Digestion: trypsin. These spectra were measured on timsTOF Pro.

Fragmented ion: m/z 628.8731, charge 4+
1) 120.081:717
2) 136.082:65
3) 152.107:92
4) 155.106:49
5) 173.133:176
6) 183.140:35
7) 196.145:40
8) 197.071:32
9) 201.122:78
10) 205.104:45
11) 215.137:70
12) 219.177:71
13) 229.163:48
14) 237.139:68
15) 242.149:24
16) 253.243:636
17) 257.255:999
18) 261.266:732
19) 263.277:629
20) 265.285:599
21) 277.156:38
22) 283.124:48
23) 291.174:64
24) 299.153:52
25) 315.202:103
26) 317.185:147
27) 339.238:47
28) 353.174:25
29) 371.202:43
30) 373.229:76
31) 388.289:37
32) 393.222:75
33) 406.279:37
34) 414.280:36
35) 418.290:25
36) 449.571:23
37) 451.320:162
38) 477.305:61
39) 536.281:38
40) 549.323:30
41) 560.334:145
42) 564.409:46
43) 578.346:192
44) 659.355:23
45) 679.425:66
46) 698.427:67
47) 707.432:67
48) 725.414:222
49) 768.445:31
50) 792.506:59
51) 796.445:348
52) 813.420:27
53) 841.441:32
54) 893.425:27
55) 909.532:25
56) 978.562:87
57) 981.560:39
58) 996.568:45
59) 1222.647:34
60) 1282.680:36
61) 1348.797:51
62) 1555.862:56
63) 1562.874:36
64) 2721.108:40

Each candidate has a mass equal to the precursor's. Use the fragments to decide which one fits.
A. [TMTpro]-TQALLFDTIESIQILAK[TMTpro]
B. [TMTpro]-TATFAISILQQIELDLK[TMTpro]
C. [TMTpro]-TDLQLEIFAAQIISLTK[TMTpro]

[TMTpro]-TATFAISILQQIELDLK[TMTpro] (B). b and y ions matched in the spectrum: 1 for A, 10 for B and 2 for C.

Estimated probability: 99%
Ion assignments: 120.081 imm(F), 796.445 b5, 725.414 b4, 578.346 b3, 451.320 y1, 560.334 b3-H2O, 978.562 b7-H2O, 679.425 y3, 477.305 b2, 792.506 y4, 564.409 y2, 996.568 b7, 909.532 b6